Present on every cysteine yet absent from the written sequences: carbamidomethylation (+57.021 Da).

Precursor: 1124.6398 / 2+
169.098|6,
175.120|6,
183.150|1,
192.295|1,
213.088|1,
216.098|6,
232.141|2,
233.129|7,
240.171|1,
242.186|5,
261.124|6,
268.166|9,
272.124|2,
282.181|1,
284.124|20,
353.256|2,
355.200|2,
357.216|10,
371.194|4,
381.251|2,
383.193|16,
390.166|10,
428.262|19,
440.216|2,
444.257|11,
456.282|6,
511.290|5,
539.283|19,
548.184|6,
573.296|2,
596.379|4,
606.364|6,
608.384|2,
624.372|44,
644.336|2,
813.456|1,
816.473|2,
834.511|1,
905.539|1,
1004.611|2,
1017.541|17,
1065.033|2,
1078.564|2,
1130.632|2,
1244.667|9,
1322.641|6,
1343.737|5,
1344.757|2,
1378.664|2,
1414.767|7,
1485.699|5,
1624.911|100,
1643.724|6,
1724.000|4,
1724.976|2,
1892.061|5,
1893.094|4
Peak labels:
169.098: internal-PA
175.120: y1
213.088: internal-DP
242.186: b2
268.166: internal-PAV
282.181: internal-PIA
284.124: internal-DPA
357.216: b3
381.251: internal-AVPI
383.193: internal-DPAV
444.257: y4
573.296: y5
596.379: a6
606.364: b6-H2O
624.372: b6
644.336: y6
834.511: b8
905.539: b9
1004.611: b10
1017.541: y9
1130.632: y10
1244.667: y11
1343.737: y12
1414.767: y13
1624.911: y15
1724.000: y16
1892.061: y18
Hits: {"LKDPAVPIAVNLPLYAEPATR": "very strong, 99%"}
Chemical formula: C104H170N26O29; Explained intensity: 69%; Cleavages seen: 13 of 20; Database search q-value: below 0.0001; Organism: Paracoccus denitrificans; Precursor neutral mass: 2247.265 Da
Another precursor seems to contribute: SQPYECYDEFDFQIPVGR (2+), giving b2 216.098, y2 232.141, y4 428.262, y7 816.473, y9 1078.564, y11 1322.641, y12 1485.699

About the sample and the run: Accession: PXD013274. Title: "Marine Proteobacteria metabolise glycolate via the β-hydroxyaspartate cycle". Organism: Paracoccus denitrificans PD1222. The sample: strain: PD1222; material: cells; time: mid-exponential phase; extract: SDS lysate, tryptic peptides (SP3). The protease used was trypsin. Instrument = Q Exactive.